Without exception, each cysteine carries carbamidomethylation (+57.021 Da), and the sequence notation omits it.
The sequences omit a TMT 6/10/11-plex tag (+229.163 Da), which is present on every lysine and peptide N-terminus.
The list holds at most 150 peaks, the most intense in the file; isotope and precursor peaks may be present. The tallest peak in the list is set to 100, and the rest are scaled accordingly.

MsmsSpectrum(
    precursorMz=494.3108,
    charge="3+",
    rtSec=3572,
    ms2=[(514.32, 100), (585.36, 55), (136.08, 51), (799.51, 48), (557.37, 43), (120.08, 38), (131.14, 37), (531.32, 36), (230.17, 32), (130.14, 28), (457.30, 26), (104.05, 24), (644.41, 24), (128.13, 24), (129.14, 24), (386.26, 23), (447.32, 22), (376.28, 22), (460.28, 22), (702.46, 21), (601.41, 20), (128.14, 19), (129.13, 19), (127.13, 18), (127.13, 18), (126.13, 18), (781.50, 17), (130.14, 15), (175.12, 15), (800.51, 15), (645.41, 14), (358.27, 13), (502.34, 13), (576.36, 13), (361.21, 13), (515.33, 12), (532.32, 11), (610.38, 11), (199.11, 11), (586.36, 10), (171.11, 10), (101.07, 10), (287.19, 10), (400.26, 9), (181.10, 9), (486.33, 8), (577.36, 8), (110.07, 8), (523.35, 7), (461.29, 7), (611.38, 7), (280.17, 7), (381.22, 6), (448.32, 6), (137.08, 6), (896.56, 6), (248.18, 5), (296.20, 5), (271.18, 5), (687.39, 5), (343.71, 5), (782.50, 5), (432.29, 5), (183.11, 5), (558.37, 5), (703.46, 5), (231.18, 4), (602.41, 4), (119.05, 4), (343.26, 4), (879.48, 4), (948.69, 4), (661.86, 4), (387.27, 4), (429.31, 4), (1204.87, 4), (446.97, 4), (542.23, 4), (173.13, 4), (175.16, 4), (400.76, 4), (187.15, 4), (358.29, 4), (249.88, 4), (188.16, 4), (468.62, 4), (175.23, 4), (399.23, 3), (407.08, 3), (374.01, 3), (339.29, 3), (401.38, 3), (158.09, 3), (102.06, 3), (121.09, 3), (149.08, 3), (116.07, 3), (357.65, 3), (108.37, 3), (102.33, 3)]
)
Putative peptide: GVAGAPPTVTLLR
Est. probability: 0.99
Calculated mass: 1479.8976 Da; Explained intensity: 61%; Bond coverage: 10 of 12; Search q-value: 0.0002; Protein: Prolow-density lipoprotein receptor-related protein 1 (Lrp1, Q91ZX7); Location: 772-784; Stretches of unproven order: T10-L12
Peak assignments: 126.13 reporter ion, 127.13 reporter ion, 127.13 reporter ion, 128.13 reporter ion, 128.14 reporter ion, 129.13 reporter ion, 129.14 reporter ion, 130.14 reporter ion, 130.14 reporter ion, 131.14 reporter ion, 158.09 y1-NH3, 171.11 int(VA), 175.12 y1, 181.10 int(PT-H2O), 199.11 int(PT), 230.17 cleaved tag, 231.18 cleaved tag M+1, 271.18 y2-NH3, 287.19 b1, 358.27 a2, 386.26 b2, 387.27 b2 M+1, 399.23 int(PTVT), 400.26 y7(2+), 400.76 y7(2+) M+1, 429.31 a3, 457.30 b3, 486.33 a4, 502.34 y4, 514.32 b4, 515.33 b4 M+1, 557.37 a5, 558.37 a5 M+1, 585.36 b5, 586.36 b5 M+1, 601.41 y5, 602.41 y5 M+1, 702.46 y6, 703.46 y6 M+1, 781.50 y7-H2O, 782.50 y7-H2O M+1, 799.51 y7, 800.51 y7 M+1, 896.56 y8

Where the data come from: Sample details: organism: Mus musculus; material: skin; treatment: vehicle (propylene glycol, ethanol, water); time: 1 week; fraction: 4. Cleaved with trypsin. Fragmentation: HCD; instrument: Q Exactive.